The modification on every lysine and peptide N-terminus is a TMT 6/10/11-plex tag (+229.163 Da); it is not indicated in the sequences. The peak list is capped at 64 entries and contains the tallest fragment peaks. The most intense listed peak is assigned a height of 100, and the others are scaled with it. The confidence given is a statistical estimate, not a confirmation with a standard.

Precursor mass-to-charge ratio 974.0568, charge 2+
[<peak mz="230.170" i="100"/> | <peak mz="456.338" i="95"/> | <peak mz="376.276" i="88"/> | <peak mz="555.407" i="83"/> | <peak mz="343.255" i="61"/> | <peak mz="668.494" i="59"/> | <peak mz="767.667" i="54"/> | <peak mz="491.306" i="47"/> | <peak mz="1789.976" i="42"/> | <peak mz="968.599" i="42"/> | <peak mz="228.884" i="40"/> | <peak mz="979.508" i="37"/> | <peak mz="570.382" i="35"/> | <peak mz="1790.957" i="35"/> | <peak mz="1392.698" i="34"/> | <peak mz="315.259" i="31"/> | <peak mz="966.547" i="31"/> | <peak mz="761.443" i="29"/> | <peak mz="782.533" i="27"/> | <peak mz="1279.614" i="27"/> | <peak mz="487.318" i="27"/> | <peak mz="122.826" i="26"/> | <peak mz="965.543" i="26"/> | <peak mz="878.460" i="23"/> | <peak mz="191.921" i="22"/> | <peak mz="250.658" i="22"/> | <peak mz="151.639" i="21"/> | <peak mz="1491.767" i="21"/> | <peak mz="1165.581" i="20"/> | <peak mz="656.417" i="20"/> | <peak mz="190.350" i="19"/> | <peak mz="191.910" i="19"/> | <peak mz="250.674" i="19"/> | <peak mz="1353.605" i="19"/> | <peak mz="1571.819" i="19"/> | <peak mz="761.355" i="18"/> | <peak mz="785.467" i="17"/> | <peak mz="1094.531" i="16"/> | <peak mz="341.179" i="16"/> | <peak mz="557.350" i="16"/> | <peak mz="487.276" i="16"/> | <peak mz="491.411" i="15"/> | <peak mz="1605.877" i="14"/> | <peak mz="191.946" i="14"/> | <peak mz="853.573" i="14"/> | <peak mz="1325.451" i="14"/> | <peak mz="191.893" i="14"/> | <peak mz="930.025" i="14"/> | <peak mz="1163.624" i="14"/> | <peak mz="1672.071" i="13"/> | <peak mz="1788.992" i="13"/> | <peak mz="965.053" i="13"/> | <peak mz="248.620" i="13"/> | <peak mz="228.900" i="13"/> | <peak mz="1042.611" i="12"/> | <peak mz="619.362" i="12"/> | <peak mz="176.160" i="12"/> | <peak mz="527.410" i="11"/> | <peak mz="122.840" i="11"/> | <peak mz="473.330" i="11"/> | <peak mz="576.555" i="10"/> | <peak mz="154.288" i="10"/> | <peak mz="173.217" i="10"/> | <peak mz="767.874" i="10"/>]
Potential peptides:
  LLVLNADTGAMQDK	almost certain, 99%
Calculated mass: 1946.0912 Da
Precursor error: +4.0 ppm
Explained intensity: 53%
Bonds covered: 11 of 13
Source protein: S-adenosylmethionine:tRNA ribosyltransferase-isomerase (queA, A0A7Y7QE25)
Position in protein: 47-60
Protein's organism: Lacticaseibacillus rhamnosus
Precursor neutral mass: 1946.099 Da
Fragment annotation: 230.170 cleaved tag | 315.259 a1 | 343.255 b1 | 376.276 y1 | 456.338 b2 | 491.306 y2 | 527.410 a3 | 555.407 b3 | 619.362 y3 | 668.494 b4 | 782.533 b5 | 853.573 b6 | 878.460 y6 | 965.053 prec-H2O^2+ | 965.543 prec-NH3^2+ | 968.599 b7 | 979.508 y7 | 1094.531 y8 | 1165.581 y9 | 1279.614 y10 | 1392.698 y11 | 1491.767 y12 | 1571.819 b13

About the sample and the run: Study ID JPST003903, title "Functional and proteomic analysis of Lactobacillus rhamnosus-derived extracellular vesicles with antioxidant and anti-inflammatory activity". The sample comes from Lacticaseibacillus rhamnosus. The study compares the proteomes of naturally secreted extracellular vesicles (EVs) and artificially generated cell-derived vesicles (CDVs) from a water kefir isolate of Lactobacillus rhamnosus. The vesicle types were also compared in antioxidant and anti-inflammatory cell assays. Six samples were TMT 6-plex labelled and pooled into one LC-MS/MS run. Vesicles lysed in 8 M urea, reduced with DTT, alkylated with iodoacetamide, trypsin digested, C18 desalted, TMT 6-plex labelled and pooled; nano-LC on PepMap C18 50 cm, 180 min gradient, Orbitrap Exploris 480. Sample details: strain: BS-Pro-8 (KCTC 15876BP); material: bacterial vesicles (extracellular vesicles and cell-derived vesicles, pooled); method: TMT 6-plex, nano-LC C18, Orbitrap Exploris 480; tmt channels: extracellular vesicles and cell-derived vesicles. Protein digestion was performed with trypsin. Fragmentation type: HCD.